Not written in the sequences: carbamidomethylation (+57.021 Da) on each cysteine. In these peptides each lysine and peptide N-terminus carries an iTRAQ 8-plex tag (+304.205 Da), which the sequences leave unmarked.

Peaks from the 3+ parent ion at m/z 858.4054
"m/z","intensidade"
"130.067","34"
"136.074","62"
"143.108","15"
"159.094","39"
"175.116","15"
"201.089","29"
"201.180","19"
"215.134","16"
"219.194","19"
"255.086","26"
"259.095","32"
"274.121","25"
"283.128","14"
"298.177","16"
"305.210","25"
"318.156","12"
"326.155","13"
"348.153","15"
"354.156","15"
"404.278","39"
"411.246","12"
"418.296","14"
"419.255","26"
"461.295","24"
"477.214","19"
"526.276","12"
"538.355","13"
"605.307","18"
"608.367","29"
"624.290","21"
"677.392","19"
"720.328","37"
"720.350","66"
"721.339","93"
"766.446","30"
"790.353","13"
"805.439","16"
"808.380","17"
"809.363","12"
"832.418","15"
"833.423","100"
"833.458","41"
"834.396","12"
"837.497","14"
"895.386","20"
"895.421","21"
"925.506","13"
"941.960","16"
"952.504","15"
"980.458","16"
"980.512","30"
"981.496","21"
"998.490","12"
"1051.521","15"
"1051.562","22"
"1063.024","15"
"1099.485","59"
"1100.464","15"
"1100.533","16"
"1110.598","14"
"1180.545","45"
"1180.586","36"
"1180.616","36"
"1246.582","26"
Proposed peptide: NADDIFAEFFGFSSPFGGMGR, probability 0.99
Modifications: only the fixed ones
Elemental formula: C111[13C]7H165N28[15N]O34S
Error: -2.2 ppm
Explained intensity: 36%
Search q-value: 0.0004
Measured neutral mass: 2572.194 Da
Fragment ions: y1 = 175.116; int(FAE) = 348.153; b1 = 419.255; y6 = 624.290; b4 = 720.350; y7 = 721.339; y8-18 = 790.353; a5 = 805.439; y8 = 808.380; b5 = 833.423; y9 = 895.421; a6 = 952.504; b6 = 980.512; b7 = 1051.521; y11 = 1099.485; b8 = 1180.586; y12 = 1246.582

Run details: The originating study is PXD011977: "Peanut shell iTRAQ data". Sample origin: Arachis hypogaea. Proteins were proteolysed with trypsin. Instrument for these spectra: TripleTOF 5600.